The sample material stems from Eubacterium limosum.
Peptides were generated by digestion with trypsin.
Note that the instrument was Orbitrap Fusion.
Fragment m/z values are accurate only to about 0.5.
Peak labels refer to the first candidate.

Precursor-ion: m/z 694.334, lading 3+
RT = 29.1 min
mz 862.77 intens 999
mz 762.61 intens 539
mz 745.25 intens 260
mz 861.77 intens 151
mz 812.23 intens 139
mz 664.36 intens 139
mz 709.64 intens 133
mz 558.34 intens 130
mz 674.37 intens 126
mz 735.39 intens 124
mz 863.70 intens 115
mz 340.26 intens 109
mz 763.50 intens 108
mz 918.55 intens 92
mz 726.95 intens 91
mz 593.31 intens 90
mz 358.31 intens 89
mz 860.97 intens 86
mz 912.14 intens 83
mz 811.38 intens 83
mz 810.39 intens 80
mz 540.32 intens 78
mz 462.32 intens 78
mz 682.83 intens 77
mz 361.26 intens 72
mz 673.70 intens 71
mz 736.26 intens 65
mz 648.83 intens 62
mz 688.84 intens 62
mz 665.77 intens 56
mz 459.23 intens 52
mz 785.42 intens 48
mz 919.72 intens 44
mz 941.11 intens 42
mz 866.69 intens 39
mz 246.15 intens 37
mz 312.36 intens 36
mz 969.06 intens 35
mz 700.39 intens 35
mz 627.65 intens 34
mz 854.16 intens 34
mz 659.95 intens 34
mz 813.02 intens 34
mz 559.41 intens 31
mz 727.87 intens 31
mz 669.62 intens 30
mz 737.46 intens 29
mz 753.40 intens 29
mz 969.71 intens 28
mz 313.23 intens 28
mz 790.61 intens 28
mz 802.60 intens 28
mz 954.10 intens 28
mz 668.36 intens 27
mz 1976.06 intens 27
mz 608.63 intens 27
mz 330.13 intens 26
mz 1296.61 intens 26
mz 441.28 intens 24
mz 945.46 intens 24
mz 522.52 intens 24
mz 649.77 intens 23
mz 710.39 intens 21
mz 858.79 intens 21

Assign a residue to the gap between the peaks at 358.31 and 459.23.
That is a gap of 100.92, so it matches threonine (T) (residue mass 101.05).

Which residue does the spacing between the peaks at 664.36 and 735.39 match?
A gap of 71.03 fits alanine (A), residue mass 71.04.

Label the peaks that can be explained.
y16 2+	862.77
y14 2+	762.61
b16 2+	745.25
y15 2+	812.23
y6	664.36
b15 2+	709.64
b7	558.34
y7	735.39
b5-H2O	340.26
b19 2+	918.55
y13 2+	726.95
y5	593.31
b5	358.31
b18 2+	860.97
y17 2+	912.14
b17 2+	810.39
b7-H2O	540.32
y4	462.32
y3	361.26
y7 isotope	736.26
y12 2+	648.83
b6	459.23
b9	785.42
y2	246.15
y19 2+	969.06
b15-H2O 2+	700.39
b7 isotope	559.41
y14-H2O 2+	753.40
b20 2+	954.10
y12	1296.61
b6-H2O	441.28

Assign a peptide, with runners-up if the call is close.
GSGGVTVARPEGFMAAMTDAR
Confidence: 99%

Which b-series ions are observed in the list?
b5, b6, b7, b9, b15, b16, b17, b18, b19 and b20.

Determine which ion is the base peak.
Peak m/z 862.77 -> y16 2+: the last 16 residues (TVARPEGFMAAMTDAR), charge 2+.